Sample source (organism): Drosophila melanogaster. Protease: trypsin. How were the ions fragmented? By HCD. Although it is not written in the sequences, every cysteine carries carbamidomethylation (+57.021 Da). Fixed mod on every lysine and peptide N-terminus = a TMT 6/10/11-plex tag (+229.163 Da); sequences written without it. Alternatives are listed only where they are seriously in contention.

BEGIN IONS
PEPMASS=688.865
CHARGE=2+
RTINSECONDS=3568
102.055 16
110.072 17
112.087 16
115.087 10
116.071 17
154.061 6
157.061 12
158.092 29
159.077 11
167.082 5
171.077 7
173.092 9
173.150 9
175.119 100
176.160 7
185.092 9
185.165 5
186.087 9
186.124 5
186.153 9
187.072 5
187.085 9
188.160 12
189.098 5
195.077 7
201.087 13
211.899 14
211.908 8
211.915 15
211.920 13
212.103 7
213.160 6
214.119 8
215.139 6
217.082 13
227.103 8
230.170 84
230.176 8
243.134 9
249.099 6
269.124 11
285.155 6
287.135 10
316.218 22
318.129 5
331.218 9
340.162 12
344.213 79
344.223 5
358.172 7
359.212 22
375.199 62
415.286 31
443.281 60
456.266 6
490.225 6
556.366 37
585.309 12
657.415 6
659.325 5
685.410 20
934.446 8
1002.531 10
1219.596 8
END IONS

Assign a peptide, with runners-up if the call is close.
NVIETTDAER
Certainty: 99%
Not ruled out: n/a

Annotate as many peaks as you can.
y1 at 175.119, cleaved tag at 230.170, b1 at 344.213, y3 at 375.199, b2 at 443.281, b3 at 556.366, a2 at 415.286, y1-NH3 at 158.092, a1 at 316.218, b4 at 685.410, imm. E at 102.055, imm. R-NH3 at 112.087, internal TD at 217.082, internal AE at 201.087, internal DA-CO at 159.077, b7 at 1002.531, y2-NH3 at 287.135, internal AE-CO at 173.092, internal IE at 243.134, y8 at 934.446, y3-NH3 at 358.172, internal VI at 213.160, y4 at 490.225, a4 at 657.415, internal IE-CO at 215.139, internal DA at 187.072, internal VI-CO at 185.165, internal TTD at 318.129

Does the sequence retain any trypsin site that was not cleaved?
No, none.

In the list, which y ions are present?
y1, y3, y4 and y8.

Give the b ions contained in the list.
b1, b2, b3, b4 and b7.